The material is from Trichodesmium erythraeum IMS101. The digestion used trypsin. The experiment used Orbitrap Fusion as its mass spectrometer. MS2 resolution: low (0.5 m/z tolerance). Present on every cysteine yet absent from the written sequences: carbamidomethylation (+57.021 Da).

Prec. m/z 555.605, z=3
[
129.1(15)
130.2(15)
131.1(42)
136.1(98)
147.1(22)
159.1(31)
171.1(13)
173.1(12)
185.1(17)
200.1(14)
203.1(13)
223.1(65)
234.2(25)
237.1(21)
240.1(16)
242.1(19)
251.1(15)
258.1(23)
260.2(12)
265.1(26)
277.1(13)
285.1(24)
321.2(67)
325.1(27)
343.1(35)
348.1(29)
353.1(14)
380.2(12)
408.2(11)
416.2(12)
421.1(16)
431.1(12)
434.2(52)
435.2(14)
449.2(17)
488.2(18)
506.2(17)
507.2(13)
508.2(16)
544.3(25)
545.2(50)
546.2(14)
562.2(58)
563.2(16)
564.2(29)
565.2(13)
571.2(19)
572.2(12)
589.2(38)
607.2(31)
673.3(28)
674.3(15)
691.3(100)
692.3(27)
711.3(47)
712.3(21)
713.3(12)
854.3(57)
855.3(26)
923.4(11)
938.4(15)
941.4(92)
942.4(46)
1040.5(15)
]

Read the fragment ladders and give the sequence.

The precursor, m/z 555.605 with charge state 3+, has neutral mass 1663.793 Da.

Beginning at water plus a proton (19.018), read the y ions from the C-terminus:
y1 147.1: +128.1 = K/Q
y2 234.2: +87.1 = S
y3 321.2: +87.0 = S
y4 434.2: +113.0 = L/I
y5 562.2: +128.0 = K/Q
y6 691.3: +129.1 = E
y7 854.3: +163.0 = Y
y8 941.4: +87.1 = S
y9 1040.5: +99.1 = V
From the last y ion to the whole peptide (MH+): 624.3 = residues not identified by this step

b series read N-terminus first; origin at a proton (1.007):
b2 159.1: +158.1 = possibly A + S, or G + T
b3 260.2: +101.1 = T

Between the cleavages of b 260.2 and y 1040.5, by the precursor mass: 365.1 = residues not identified by this step

These singly charged ions give only part of the sequence: {158.1}T{365.1}VSYE(K/Q)LSS(K/Q). Read L as L or I.

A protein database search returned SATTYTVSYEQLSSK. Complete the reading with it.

- SA: calculated 158.069, observed 158.1
- TYT: calculated 365.159, observed 365.1
Whole peptide: calculated 1663.794 Da, measured 1663.793.

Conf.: high, 99%
Ions assigned: 131.1 a2, 136.1 Imm-Y, 147.1 y1, 159.1 b2, 234.2 y2, 260.2 b3, 321.2 y3, 343.1 b4-H2O, 416.2 y4-H2O, 434.2 y4, 435.2 y4 iso1, 488.2 b9++, 506.2 b5-H2O, 544.3 y5-H2O, 545.2 y5-NH3, 546.2 y5-NH3 iso1, 562.2 y5, 563.2 y5 iso1, 571.2 y10++, 607.2 b6-H2O or b11-H2O++, 673.3 y6-H2O or b12++, 691.3 y6, 692.3 y6 iso1, 854.3 y7, 855.3 y7 iso1, 941.4 y8, 942.4 y8 iso1, 1040.5 y9